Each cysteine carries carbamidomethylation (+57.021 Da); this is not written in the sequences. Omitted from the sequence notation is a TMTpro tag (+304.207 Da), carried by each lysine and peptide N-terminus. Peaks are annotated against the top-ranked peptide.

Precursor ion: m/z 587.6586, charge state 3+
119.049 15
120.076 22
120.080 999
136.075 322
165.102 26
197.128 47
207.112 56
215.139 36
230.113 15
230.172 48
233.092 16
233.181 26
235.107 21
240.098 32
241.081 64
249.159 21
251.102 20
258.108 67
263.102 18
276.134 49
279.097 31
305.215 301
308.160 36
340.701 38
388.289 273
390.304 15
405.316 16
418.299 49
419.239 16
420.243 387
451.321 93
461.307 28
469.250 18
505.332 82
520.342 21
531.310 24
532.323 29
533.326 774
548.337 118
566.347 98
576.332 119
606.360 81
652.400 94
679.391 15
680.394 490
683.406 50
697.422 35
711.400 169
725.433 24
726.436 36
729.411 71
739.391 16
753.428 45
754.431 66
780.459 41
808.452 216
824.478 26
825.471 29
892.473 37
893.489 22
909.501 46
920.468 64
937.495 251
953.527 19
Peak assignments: no ion series assigned
Putative peptide: no peptide assigned

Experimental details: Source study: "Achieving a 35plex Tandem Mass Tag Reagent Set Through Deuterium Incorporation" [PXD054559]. Sample: Homo sapiens. The sample: material: cells. Protein cleavage by trypsin. Fragmentation = HCD.